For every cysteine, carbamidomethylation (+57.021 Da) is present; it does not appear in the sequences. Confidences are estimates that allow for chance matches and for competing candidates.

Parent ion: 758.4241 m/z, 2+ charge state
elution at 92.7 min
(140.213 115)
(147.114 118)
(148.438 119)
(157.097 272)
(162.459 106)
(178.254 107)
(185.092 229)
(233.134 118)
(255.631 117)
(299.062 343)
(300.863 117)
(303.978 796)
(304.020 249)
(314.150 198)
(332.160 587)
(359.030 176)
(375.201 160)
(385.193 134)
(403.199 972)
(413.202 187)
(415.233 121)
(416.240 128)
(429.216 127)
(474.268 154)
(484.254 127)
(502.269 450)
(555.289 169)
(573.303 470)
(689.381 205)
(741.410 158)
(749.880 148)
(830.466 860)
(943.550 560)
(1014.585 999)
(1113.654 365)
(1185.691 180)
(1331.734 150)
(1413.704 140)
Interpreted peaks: y1 147.114; y8 830.466; y9 943.550; y10 1014.585; y11 1113.654; b2 185.092; b3 332.160; b4 403.199; b5 502.269; b6 573.303; y7-H2O 741.410; b3-H2O 314.150; b4-H2O 385.193; b5-H2O 484.254; b6-H2O 555.289; a2 157.097; a4 375.201; a5 474.268; internal-PSLD 413.202; internal-PFAV 415.233
ID: SPFAVAIAPSLDLSK
Estimated probability: 0.99
Chemical formula: C70H114N16O21 | Theoretical neutral mass: 1514.8344 Da | Backbone bonds with an ion: 7 of 14 | Protein match: Filamin-A isoform X1 (flna, A0A8M3AYA1)

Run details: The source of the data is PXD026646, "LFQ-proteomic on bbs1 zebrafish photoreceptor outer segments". The analysed material came from Danio rerio. Experimental condition: material: photoreceptor outer segments (retina); genotype: bbs1 knockout; time: adult, 5 months; extract: sucrose gradient enriched outer segments. Enzyme used for proteolysis: trypsin. Run on Q Exactive HF, fragmented with HCD.